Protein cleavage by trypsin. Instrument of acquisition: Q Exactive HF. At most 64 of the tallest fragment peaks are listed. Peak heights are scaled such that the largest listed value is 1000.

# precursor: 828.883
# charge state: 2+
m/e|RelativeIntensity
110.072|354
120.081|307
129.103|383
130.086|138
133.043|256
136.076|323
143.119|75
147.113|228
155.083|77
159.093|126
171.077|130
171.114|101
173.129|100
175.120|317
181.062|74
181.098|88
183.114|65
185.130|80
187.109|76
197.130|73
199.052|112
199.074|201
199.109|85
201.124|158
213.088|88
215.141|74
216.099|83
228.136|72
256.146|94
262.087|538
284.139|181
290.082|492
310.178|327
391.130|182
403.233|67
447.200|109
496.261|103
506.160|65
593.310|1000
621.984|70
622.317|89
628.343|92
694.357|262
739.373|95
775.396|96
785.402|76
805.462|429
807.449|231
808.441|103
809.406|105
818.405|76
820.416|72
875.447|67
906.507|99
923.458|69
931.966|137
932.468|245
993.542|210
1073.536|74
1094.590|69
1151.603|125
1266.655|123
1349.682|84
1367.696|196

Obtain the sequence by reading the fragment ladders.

The precursor is at m/z 828.883, its charge is 2+, and its neutral mass is 1655.751 Da.

From the C-terminus, the y series, with water plus one proton (19.018) as its origin:
y1 147.113: +128.095 = K
y2 310.178: +163.065 = Y
y3 496.261: +186.083 = W
y4 593.310: +97.049 = P
y5 694.357: +101.047 = T
y6 807.449: +113.092 = L/I
y7 906.507: +99.058 = V
y8 993.542: +87.035 = S
y9 1094.590: +101.048 = T
y10 1151.603: +57.013 = G
y12 1367.696: +216.093 = a gap that fits D + T, or E + S (order open)
Final y -> MH+: 289.06 = a gap that fits C(+57.02) + E (order open)

b ions in order from the N-terminus, measured from a proton (1.007):
b2 290.082: +289.075 = a gap that fits C(+57.02) + E (order open)
b3 391.130: +101.048 = T
b4 506.160: +115.030 = D

Combined: {289.075}TDGTSVLTPWYK. These steps give only the mass of each gap. I and L are not distinguished.

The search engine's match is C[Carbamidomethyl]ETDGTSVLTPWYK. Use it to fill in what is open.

Gap 289.075 -> C[Carbamidomethyl]E (289.073)
Total: 1655.750 Da calculated, 1655.751 Da from the precursor.

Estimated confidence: 0.99
Annotation: y1-H2O (129.103), y1-NH3 (130.086), a1 (133.043), immonium Y (136.076), y1 (147.113), immonium W (159.093), internal TP-CO (171.114), internal TP-H2O (181.098), internal SV (187.109), internal LT-H2O (197.130), internal TP (199.109), internal LT (215.141), internal PW-CO (256.146), a2 (262.087), internal PW (284.139), b2 (290.082), y2 (310.178), b3 (391.130), y3 (496.261), b4 (506.160), y4 (593.310), y5 (694.357), y6 (807.449), y7 (906.507), y8 (993.542), y9 (1094.590), y10 (1151.603), y11 (1266.655), y12-H2O (1349.682), y12 (1367.696)